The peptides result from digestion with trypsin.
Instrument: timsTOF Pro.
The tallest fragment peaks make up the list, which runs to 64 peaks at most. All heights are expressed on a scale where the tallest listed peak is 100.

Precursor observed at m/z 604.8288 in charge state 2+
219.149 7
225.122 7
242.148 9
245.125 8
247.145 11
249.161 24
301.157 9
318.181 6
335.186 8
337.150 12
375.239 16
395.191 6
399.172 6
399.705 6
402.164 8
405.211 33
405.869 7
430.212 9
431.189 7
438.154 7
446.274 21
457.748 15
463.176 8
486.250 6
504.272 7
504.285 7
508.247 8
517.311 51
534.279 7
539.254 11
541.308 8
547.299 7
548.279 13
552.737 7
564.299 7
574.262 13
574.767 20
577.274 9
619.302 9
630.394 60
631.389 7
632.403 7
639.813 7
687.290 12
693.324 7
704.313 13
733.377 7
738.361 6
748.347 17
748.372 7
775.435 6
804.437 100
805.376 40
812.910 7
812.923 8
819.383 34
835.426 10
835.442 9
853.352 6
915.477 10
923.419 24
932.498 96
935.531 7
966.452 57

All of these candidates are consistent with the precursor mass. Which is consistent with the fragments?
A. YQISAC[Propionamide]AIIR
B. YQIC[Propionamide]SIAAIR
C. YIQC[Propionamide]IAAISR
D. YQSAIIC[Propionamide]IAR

C: YIQC[Propionamide]IAAISR. Count of matched b and y ions: 2 for A, 3 for B, 7 for C and 0 for D.

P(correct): 99%
Peaks accounted for:
| m/z | ion |
|---|---|
| 242.148 | internal-IQ |
| 245.125 | y(2)-NH3 |
| 249.161 | a(2) |
| 375.239 | y(3) |
| 405.211 | b(3) |
| 430.212 | internal-C[Propionamide]IAA |
| 446.274 | y(4) |
| 457.748 | y(8)-H2O++ |
| 517.311 | y(5) |
| 630.394 | y(6) |
| 804.437 | y(7) |
| 915.477 | y(8)-NH3 |
| 932.498 | y(8) |